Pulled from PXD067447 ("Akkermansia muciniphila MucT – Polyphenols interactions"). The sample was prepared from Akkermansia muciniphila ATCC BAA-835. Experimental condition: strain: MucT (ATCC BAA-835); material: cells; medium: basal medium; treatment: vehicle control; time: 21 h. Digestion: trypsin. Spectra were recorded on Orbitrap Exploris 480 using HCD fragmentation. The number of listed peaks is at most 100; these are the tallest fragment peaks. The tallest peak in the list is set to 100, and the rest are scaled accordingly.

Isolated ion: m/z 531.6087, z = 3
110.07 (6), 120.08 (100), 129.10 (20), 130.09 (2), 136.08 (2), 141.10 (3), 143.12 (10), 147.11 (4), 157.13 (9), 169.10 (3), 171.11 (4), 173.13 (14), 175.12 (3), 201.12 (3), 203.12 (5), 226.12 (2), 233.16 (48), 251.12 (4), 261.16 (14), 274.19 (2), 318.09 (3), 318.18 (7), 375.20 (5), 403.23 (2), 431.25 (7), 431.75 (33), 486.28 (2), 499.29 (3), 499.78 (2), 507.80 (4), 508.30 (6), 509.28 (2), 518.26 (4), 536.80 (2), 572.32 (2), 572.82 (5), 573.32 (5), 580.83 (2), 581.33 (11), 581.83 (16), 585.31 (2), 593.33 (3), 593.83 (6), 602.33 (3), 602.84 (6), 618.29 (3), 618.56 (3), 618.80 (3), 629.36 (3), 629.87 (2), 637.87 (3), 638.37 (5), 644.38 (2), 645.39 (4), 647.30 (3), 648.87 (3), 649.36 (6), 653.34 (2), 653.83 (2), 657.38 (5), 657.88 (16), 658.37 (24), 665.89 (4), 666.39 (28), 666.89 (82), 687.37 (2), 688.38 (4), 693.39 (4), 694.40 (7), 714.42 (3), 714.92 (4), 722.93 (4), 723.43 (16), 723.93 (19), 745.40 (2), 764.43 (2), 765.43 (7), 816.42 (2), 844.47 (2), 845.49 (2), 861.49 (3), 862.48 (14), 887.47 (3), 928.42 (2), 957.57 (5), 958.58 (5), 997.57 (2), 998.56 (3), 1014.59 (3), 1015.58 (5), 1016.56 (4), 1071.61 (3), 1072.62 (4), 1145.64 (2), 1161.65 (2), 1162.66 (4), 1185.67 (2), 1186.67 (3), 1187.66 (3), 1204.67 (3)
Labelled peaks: 175.12 [y1+], 403.23 [y3+], 518.26 [y4+], 745.40 [y6+], 816.42 [y7+], 887.47 [y8+], 1185.67 [y11+], 593.33 [y11++], 251.12 [a2+], 120.08 [Imm-F], 1186.67 [y11+ isotope]
Sequence: FMEGLKAANIDLDR
Confidence: 99%
Mods: none
Formula: C69H113N19O22S
Error: +0.9 ppm
Backbone bonds with an ion: 7 of 13
From protein: Large ribosomal subunit protein bL20 (rplT, B2ULJ1)
Taxon: Akkermansia muciniphila
Measured neutral mass: 1591.804 Da